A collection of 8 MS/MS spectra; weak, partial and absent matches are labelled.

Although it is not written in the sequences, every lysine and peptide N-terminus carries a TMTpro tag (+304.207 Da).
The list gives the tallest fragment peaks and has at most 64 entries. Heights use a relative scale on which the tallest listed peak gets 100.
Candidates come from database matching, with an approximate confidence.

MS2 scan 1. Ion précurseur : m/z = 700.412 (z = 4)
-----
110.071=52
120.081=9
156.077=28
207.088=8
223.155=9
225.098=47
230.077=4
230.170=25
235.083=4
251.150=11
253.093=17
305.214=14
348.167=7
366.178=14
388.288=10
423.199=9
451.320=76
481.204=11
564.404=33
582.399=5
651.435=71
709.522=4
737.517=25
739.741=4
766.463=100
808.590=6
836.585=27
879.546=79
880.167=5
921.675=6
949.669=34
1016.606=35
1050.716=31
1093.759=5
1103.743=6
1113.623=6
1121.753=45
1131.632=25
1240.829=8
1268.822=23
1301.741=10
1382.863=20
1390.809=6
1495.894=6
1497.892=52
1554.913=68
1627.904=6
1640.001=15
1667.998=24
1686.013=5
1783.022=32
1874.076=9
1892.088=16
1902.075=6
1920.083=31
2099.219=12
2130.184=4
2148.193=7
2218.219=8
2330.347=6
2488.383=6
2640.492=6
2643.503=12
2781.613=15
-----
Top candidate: none found

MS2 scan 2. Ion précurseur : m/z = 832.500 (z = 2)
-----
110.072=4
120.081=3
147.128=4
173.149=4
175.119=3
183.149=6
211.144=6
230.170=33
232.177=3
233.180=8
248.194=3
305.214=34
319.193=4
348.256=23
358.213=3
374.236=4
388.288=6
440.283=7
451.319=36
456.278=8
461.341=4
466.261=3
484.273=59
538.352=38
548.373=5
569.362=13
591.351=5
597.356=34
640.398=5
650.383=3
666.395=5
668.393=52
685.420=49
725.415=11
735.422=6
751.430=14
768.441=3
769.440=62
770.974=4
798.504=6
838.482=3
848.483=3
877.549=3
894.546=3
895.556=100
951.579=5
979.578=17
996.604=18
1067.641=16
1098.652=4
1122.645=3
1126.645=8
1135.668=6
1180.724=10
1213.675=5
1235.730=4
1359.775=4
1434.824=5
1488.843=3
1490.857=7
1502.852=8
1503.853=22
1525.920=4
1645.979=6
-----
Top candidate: VVSFELFSK
Match confidence: weak, 50%
Alternative assignments: something else - weak, 50%
Peak identities:
-----
110.072=4 (unknown)
120.081=3 (F immonium)
147.128=4 (unknown)
173.149=4 (unknown)
175.119=3 (unknown)
183.149=6 (unknown)
211.144=6 (unknown)
230.170=33 (unknown)
232.177=3 (unknown)
233.180=8 (unknown)
248.194=3 (unknown)
305.214=34 (tag ion)
319.193=4 (unknown)
348.256=23 (unknown)
358.213=3 (unknown)
374.236=4 (unknown)
388.288=6 (unknown)
440.283=7 (unknown)
451.319=36 (y1)
456.278=8 (unknown)
461.341=4 (unknown)
466.261=3 (unknown)
484.273=59 (unknown)
538.352=38 (y2)
548.373=5 (unknown)
569.362=13 (unknown)
591.351=5 (unknown)
597.356=34 (unknown)
640.398=5 (unknown)
650.383=3 (unknown)
666.395=5 (unknown)
668.393=52 (y3-NH3)
685.420=49 (y3)
725.415=11 (unknown)
735.422=6 (unknown)
751.430=14 (unknown)
768.441=3 (unknown)
769.440=62 (unknown)
770.974=4 (unknown)
798.504=6 (y4)
838.482=3 (unknown)
848.483=3 (b5-H2O)
877.549=3 (unknown)
894.546=3 (unknown)
895.556=100 (unknown)
951.579=5 (a6)
979.578=17 (b6)
996.604=18 (unknown)
1067.641=16 (unknown)
1098.652=4 (a7)
1122.645=3 (unknown)
1126.645=8 (b7)
1135.668=6 (unknown)
1180.724=10 (unknown)
1213.675=5 (b8)
1235.730=4 (unknown)
1359.775=4 (unknown)
1434.824=5 (unknown)
1488.843=3 (unknown)
1490.857=7 (unknown)
1502.852=8 (unknown)
1503.853=22 (unknown)
1525.920=4 (unknown)
1645.979=6 (unknown)
-----

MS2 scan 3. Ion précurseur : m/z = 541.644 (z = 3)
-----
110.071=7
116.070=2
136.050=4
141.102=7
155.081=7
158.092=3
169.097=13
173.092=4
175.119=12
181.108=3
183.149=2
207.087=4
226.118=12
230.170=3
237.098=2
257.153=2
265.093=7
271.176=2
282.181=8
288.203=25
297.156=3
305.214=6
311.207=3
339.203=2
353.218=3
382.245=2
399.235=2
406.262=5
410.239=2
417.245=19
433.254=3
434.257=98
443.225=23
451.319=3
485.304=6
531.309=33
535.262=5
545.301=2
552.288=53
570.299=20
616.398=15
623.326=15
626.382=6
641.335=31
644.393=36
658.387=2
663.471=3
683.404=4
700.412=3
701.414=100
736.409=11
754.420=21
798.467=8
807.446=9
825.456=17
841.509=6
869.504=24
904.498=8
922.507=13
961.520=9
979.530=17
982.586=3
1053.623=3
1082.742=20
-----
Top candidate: no peptide assigned

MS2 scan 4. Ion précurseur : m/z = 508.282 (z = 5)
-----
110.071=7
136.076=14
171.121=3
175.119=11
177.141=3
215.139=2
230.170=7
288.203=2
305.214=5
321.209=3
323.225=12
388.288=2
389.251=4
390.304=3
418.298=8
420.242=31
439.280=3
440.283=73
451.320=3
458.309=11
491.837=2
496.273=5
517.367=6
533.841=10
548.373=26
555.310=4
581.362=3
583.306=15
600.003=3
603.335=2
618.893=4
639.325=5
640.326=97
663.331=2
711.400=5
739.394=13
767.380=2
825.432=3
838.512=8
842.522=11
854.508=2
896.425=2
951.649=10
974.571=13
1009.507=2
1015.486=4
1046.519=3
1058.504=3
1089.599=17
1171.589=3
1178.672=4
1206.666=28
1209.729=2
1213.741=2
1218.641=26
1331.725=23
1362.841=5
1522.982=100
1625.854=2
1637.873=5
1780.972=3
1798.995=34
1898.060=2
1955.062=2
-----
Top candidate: none found

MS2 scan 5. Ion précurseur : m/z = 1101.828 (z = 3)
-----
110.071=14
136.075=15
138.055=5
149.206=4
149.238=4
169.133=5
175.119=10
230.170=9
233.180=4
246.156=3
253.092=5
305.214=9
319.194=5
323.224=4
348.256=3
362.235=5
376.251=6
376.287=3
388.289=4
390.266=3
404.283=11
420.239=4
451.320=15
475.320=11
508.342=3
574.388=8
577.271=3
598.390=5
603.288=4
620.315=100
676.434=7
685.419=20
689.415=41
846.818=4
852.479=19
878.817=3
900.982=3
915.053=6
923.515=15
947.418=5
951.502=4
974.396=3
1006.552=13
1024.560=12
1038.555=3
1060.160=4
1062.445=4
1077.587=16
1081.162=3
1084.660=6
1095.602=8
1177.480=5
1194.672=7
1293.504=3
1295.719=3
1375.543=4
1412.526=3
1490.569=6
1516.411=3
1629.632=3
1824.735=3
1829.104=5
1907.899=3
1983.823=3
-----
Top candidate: GLVDYATAVTGPVHDM[Oxidation]DDDEM[Oxidation]DPNYAR
Match confidence: very strong, 99%
Alternative assignments: none
Protein's organism: Mus musculus
Peak identities:
-----
110.071=14 (H immonium)
136.075=15 (Y immonium)
138.055=5 (unknown)
149.206=4 (unknown)
149.238=4 (unknown)
169.133=5 (unknown)
175.119=10 (y1)
230.170=9 (unknown)
233.180=4 (unknown)
246.156=3 (y2)
253.092=5 (internal-HD)
305.214=9 (tag ion)
319.194=5 (unknown)
323.224=4 (unknown)
348.256=3 (unknown)
362.235=5 (b1)
376.251=6 (unknown)
376.287=3 (unknown)
388.289=4 (unknown)
390.266=3 (unknown)
404.283=11 (unknown)
420.239=4 (unknown)
451.320=15 (unknown)
475.320=11 (b2)
508.342=3 (unknown)
574.388=8 (b3)
577.271=3 (unknown)
598.390=5 (unknown)
603.288=4 (y5-NH3)
620.315=100 (y5)
676.434=7 (unknown)
685.419=20 (unknown)
689.415=41 (b4)
846.818=4 (unknown)
852.479=19 (b5)
878.817=3 (unknown)
900.982=3 (b15 2+)
915.053=6 (unknown)
923.515=15 (b6)
947.418=5 (y8-CH4SO)
951.502=4 (unknown)
974.396=3 (unknown)
1006.552=13 (b7-H2O)
1024.560=12 (b7)
1038.555=3 (unknown)
1060.160=4 (unknown)
1062.445=4 (y9-CH4SO)
1077.587=16 (b8-H2O)
1081.162=3 (unknown)
1084.660=6 (unknown)
1095.602=8 (b8)
1177.480=5 (y10-CH4SO)
1194.672=7 (b9)
1293.504=3 (unknown)
1295.719=3 (b10)
1375.543=4 (unknown)
1412.526=3 (unknown)
1490.569=6 (unknown)
1516.411=3 (unknown)
1629.632=3 (unknown)
1824.735=3 (unknown)
1829.104=5 (unknown)
1907.899=3 (unknown)
1983.823=3 (unknown)
-----

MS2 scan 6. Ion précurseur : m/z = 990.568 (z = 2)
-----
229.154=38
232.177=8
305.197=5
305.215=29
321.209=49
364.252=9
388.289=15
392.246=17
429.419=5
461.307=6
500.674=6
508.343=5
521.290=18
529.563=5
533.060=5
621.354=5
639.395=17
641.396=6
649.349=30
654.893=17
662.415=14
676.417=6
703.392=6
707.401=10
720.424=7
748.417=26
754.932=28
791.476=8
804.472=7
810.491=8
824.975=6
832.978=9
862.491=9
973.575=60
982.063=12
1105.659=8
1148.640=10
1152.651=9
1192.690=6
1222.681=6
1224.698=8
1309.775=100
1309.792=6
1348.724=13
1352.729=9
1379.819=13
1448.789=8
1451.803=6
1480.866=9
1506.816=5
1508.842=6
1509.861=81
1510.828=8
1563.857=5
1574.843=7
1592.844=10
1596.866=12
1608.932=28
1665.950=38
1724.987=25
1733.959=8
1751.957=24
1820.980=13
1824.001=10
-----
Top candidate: SEQVQKAEVGSPL
Match confidence: very strong, 99%
Alternative assignments: none
Protein's organism: Mus musculus
Peak identities:
-----
229.154=38 (y2)
232.177=8 (unknown)
305.197=5 (unknown)
305.215=29 (tag ion)
321.209=49 (unknown)
364.252=9 (a1)
388.289=15 (unknown)
392.246=17 (b1)
429.419=5 (unknown)
461.307=6 (unknown)
500.674=6 (unknown)
508.343=5 (unknown)
521.290=18 (b2)
529.563=5 (unknown)
533.060=5 (unknown)
621.354=5 (a3)
639.395=17 (unknown)
641.396=6 (unknown)
649.349=30 (b3)
654.893=17 (b6 2+)
662.415=14 (unknown)
676.417=6 (unknown)
703.392=6 (unknown)
707.401=10 (unknown)
720.424=7 (a4)
748.417=26 (b4)
754.932=28 (b8 2+)
791.476=8 (unknown)
804.472=7 (b9 2+)
810.491=8 (unknown)
824.975=6 (unknown)
832.978=9 (b10 2+)
862.491=9 (unknown)
973.575=60 (unknown)
982.063=12 (p-NH3 2+)
1105.659=8 (unknown)
1148.640=10 (unknown)
1152.651=9 (unknown)
1192.690=6 (unknown)
1222.681=6 (unknown)
1224.698=8 (unknown)
1309.775=100 (unknown)
1309.792=6 (unknown)
1348.724=13 (unknown)
1352.729=9 (unknown)
1379.819=13 (b7)
1448.789=8 (unknown)
1451.803=6 (unknown)
1480.866=9 (unknown)
1506.816=5 (unknown)
1508.842=6 (unknown)
1509.861=81 (unknown)
1510.828=8 (unknown)
1563.857=5 (unknown)
1574.843=7 (unknown)
1592.844=10 (unknown)
1596.866=12 (unknown)
1608.932=28 (unknown)
1665.950=38 (unknown)
1724.987=25 (unknown)
1733.959=8 (b11-H2O)
1751.957=24 (unknown)
1820.980=13 (unknown)
1824.001=10 (unknown)
-----

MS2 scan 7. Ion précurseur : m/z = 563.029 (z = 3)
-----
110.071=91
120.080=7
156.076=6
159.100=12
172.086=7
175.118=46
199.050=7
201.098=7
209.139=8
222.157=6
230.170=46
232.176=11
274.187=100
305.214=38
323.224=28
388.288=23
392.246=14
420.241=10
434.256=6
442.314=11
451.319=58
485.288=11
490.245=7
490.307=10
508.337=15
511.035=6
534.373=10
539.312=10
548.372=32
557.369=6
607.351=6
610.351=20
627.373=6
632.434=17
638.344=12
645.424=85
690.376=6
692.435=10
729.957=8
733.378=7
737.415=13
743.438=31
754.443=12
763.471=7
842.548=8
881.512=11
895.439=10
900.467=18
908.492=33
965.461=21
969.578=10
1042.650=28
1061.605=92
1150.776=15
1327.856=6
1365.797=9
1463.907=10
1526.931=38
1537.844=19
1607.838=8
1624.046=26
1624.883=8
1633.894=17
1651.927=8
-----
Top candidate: SFAKPPK
Match confidence: strong, 90%
Alternative assignments: none
Protein's organism: Mus musculus
Peak identities:
-----
110.071=91 (unknown)
120.080=7 (F immonium)
156.076=6 (unknown)
159.100=12 (unknown)
172.086=7 (unknown)
175.118=46 (unknown)
199.050=7 (unknown)
201.098=7 (unknown)
209.139=8 (unknown)
222.157=6 (unknown)
230.170=46 (unknown)
232.176=11 (unknown)
274.187=100 (unknown)
305.214=38 (tag ion)
323.224=28 (unknown)
388.288=23 (unknown)
392.246=14 (b1)
420.241=10 (unknown)
434.256=6 (unknown)
442.314=11 (unknown)
451.319=58 (y1)
485.288=11 (unknown)
490.245=7 (unknown)
490.307=10 (unknown)
508.337=15 (unknown)
511.035=6 (unknown)
534.373=10 (unknown)
539.312=10 (b2)
548.372=32 (y2)
557.369=6 (unknown)
607.351=6 (unknown)
610.351=20 (b3)
627.373=6 (unknown)
632.434=17 (unknown)
638.344=12 (unknown)
645.424=85 (y3)
690.376=6 (unknown)
692.435=10 (unknown)
729.957=8 (unknown)
733.378=7 (unknown)
737.415=13 (unknown)
743.438=31 (unknown)
754.443=12 (unknown)
763.471=7 (unknown)
842.548=8 (unknown)
881.512=11 (unknown)
895.439=10 (unknown)
900.467=18 (unknown)
908.492=33 (unknown)
965.461=21 (unknown)
969.578=10 (unknown)
1042.650=28 (b4)
1061.605=92 (unknown)
1150.776=15 (unknown)
1327.856=6 (unknown)
1365.797=9 (unknown)
1463.907=10 (unknown)
1526.931=38 (unknown)
1537.844=19 (unknown)
1607.838=8 (unknown)
1624.046=26 (unknown)
1624.883=8 (unknown)
1633.894=17 (unknown)
1651.927=8 (unknown)
-----

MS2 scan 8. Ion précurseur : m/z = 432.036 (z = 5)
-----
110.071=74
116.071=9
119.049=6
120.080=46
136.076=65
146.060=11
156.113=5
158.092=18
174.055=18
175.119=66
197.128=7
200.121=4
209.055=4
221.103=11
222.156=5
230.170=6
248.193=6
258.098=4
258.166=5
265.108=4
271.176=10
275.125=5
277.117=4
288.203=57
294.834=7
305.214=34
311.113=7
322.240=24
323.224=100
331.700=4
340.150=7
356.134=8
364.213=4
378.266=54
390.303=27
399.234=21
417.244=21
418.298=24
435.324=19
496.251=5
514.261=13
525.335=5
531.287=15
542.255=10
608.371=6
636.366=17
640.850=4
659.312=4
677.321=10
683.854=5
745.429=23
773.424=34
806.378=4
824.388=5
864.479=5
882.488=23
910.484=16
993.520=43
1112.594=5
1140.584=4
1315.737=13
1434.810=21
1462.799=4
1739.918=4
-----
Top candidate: no peptide assigned

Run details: The analysed material came from Mus musculus. The protease here was trypsin. Measured on Orbitrap Fusion Lumos.